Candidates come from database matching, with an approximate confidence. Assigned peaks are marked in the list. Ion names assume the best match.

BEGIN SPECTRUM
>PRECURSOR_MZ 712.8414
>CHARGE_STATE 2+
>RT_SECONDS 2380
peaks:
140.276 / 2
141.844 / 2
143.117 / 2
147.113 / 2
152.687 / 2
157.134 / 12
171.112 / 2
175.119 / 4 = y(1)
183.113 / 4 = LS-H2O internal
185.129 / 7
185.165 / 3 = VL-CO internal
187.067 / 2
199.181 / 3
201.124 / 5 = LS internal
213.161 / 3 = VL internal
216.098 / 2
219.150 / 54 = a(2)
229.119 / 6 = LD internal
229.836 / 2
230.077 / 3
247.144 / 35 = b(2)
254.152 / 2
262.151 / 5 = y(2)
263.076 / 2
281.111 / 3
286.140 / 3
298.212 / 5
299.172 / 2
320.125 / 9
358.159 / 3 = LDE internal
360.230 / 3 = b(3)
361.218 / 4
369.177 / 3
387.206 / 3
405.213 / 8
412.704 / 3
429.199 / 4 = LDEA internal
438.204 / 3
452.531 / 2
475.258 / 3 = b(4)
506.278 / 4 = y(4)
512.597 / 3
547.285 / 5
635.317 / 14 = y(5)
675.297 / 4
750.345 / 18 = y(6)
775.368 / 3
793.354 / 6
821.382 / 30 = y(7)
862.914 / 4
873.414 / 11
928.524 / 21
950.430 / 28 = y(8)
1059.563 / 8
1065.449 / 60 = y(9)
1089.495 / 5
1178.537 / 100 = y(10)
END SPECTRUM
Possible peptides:
* FVLDEADEMLSR 0.99
PTMs: none | Elemental formula: C61H97N15O22S | Cleavages seen: 9 of 11 | Neutral mass: 1423.668 Da | Peptide ends: one end was not made by the enzyme | Residues whose order the peaks leave open: F1-V2, M9-L10

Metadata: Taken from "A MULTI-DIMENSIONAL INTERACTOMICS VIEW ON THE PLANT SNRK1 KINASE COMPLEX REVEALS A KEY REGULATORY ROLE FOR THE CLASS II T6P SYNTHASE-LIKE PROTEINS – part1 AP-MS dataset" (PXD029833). Material from Arabidopsis thaliana was analysed. The proteins underwent trypsin digestion.